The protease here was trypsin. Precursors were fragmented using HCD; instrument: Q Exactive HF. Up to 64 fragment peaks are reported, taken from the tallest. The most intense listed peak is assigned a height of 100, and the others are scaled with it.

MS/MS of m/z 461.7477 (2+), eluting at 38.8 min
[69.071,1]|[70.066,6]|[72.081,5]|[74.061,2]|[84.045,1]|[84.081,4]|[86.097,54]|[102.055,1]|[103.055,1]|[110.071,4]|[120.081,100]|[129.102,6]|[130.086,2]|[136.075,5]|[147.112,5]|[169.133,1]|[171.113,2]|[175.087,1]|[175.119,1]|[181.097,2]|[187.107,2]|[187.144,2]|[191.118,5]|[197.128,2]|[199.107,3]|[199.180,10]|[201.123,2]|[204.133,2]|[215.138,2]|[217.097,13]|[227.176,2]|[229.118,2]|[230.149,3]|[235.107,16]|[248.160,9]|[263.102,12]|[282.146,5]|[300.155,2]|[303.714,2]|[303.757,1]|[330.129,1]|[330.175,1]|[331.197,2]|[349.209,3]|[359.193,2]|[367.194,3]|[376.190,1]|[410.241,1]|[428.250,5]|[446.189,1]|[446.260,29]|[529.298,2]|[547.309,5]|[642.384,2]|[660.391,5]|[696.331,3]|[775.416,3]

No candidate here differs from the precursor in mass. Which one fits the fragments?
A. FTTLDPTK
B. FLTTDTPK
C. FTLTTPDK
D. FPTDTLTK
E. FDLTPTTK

Candidate E: FDLTPTTK. b and y ion matches: 3 for A, 2 for B, 3 for C, 3 for D and 9 for E.

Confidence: 99%
Peak annotations: 70.07: imm P, 74.06: imm T, 84.08: imm K-NH3, 86.10: imm L/I, 120.08: imm F, 129.10: y1-H2O, 130.09: y1-NH3, 147.11: y1, 171.11: internal TP-CO, 181.10: internal TP-H2O, 187.14: internal LT-CO, 197.13: internal LT-H2O, 199.11: internal TP, 201.12: internal DL-CO, 215.14: internal LT, 229.12: internal DL, 230.15: y2-H2O, 235.11: a2, 248.16: y2, 263.10: b2, 282.15: internal TPT-H2O, 300.16: internal TPT, 331.20: y3-H2O, 349.21: y3, 376.19: b3, 428.25: y4-H2O, 446.26: y4, 529.30: y5-H2O, 547.31: y5, 642.38: y6-H2O, 660.39: y6, 775.42: y7